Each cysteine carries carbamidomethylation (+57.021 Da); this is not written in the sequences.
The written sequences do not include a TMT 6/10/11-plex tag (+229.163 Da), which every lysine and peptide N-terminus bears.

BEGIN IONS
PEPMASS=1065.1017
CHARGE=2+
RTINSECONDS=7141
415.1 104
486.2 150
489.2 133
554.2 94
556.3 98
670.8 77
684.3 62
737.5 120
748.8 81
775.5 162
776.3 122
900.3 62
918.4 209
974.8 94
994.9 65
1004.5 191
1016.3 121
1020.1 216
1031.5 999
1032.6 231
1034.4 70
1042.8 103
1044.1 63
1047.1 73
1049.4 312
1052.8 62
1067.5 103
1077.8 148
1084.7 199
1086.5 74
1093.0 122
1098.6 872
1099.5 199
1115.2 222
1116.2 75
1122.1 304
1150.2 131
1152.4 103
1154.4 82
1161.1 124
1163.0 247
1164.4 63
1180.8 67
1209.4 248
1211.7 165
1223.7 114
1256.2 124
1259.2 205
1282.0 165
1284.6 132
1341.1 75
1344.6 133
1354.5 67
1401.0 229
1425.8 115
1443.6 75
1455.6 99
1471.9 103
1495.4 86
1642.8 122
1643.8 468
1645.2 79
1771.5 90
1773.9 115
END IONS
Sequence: QGAPTSFLPPEASQLK - 99%
Modified residues: only the fixed ones | Chemical formula: C91[13C]8H159N21[15N]2O28 | Explained intensity: 40% | Source protein: Heterogeneous nuclear ribonucleoprotein U-like protein 1 (HNRNPUL1, Q9BUJ2) | Protein positions: 147-162
Labelled peaks: 415.1: b2; 486.2: b3; 489.2: y2; 670.8: y10-H2O++; 684.3: b5; 775.5: y5; 900.3: b7-H2O; 918.4: b7; 1031.5: b8; 1032.6: b8 iso1; 1098.6: y8; 1099.5: y8 iso1; 1211.7: y9; 1354.5: b11; 1425.8: b12; 1643.8: y13

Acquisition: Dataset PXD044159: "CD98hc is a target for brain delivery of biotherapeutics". organism=Homo sapiens. Proteolytic enzyme: trypsin. Fragmentation was carried out by CID, with Orbitrap Fusion as the instrument. Fragment m/z values are accurate only to about 0.5.